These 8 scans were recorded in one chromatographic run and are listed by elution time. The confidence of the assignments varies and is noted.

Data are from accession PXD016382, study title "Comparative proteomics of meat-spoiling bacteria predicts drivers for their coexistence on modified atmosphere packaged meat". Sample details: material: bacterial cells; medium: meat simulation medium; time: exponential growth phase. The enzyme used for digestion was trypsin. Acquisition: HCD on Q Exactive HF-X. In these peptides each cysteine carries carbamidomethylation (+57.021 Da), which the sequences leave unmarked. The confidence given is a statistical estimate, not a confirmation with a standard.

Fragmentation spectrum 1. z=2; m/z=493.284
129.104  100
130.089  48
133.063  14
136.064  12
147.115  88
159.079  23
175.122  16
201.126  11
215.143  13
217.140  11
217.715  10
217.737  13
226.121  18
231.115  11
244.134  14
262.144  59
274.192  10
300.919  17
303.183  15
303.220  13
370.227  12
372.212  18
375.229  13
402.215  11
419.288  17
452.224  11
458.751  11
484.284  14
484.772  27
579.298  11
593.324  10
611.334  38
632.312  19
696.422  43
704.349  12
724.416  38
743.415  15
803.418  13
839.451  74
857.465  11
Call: RGVGPGSLDK
Assignment confidence: moderate, 80%
Could also be: none close
Interpreted peaks: y1-H2O+ 129.104, y1-NH3+ 130.089, y1+ 147.115, SL internal 201.126, y2-H2O+ 244.134, y2+ 262.144, b4+ 370.227, y3+ 375.229, prec-NH3++ 484.772, b7-H2O+ 593.324, b7+ 611.334, a8+ 696.422, b8+ 724.416, b9+ 839.451

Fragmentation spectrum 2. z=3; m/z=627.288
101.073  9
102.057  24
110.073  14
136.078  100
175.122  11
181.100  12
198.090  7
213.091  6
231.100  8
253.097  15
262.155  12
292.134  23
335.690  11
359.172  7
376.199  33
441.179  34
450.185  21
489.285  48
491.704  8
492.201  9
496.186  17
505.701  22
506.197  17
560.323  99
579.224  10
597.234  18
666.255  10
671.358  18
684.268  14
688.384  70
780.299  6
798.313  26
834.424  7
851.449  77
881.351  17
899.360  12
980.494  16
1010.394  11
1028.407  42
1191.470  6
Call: no reliable match

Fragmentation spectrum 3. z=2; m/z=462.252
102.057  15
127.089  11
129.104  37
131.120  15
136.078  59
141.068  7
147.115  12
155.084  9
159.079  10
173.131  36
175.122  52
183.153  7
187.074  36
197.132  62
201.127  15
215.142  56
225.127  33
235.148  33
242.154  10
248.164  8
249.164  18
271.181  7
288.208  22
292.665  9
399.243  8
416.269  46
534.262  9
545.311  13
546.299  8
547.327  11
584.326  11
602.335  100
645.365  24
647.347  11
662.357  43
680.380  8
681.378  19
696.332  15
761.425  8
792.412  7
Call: none found

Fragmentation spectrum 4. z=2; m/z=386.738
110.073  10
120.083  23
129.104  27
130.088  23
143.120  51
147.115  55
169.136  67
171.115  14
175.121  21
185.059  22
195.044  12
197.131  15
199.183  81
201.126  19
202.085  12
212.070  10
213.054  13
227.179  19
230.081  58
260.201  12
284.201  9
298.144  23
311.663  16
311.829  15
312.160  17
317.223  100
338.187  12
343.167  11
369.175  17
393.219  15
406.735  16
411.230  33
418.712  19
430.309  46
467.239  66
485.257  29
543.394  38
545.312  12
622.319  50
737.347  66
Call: DNLIGLK
Assignment confidence: strong, 90%
Could also be: none close
Interpreted peaks: y1-H2O+ 129.104, y1-NH3+ 130.088, y1+ 147.115, a2+ 202.085, b2-H2O+ 212.070, b2-NH3+ 213.054, b2+ 230.081, y2+ 260.201, LIG internal 284.201, y3+ 317.223, b3+ 343.167, y4+ 430.309, y5+ 543.394

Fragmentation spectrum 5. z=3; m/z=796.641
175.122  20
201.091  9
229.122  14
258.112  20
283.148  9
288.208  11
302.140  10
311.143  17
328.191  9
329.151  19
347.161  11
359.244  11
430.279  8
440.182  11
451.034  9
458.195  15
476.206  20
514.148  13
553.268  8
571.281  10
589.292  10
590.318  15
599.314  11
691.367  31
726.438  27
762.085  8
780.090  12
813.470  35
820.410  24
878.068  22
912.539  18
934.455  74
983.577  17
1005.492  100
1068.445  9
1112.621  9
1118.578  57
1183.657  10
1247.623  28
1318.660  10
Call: not identified

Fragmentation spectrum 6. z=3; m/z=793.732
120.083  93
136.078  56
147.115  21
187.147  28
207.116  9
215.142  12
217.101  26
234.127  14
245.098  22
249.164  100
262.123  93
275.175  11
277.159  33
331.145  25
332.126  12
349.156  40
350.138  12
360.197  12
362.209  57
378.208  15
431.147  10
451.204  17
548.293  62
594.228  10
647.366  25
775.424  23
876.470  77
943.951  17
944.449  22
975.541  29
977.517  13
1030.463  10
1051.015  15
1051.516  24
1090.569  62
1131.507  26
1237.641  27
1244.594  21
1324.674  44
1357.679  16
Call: unknown

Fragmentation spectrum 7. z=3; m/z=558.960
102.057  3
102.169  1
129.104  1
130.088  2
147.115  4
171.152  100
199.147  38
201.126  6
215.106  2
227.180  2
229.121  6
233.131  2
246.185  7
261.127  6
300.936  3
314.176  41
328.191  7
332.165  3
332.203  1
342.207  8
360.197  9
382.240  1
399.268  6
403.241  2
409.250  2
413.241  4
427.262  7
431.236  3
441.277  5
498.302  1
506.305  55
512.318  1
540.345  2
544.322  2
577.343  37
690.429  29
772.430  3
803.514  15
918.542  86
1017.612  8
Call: not identified

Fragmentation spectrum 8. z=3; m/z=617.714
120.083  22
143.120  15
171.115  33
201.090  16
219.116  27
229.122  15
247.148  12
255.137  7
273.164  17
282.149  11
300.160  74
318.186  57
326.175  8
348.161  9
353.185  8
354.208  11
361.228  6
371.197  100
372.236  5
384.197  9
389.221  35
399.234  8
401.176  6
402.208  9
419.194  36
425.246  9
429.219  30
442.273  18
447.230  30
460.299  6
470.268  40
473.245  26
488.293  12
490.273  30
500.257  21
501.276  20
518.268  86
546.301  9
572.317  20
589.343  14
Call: none found